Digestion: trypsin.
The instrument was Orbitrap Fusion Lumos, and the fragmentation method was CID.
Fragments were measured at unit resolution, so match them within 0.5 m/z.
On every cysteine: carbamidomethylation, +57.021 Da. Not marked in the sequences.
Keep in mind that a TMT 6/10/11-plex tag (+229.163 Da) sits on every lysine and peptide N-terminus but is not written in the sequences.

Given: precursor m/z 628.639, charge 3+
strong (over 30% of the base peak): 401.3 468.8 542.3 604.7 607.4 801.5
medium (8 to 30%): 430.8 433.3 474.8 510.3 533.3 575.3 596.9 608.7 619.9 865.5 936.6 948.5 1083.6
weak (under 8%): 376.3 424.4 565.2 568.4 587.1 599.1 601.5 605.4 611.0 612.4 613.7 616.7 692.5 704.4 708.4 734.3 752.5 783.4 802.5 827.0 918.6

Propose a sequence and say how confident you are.
1. EYETLAM(+15.99)PEGSQAGR - 99%

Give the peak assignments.
401.3: y8^2+; 433.3: b5^2+; 468.8: b6^2+; 474.8: y9^2+; 510.3: y10^2+; 533.3: b7-H2O^2+; 542.3: b7^2+; 575.3: y6; 704.4: y7; 752.5: b4; 783.4: y8-H2O; 801.5: y8; 802.5: y8 isotope; 827.0: b13^2+; 865.5: b5; 918.6: b6-H2O; 936.6: b6; 948.5: y9; 1083.6: b7

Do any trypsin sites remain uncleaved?
It has none.

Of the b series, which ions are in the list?
b4, b5, b6, b7 and b13.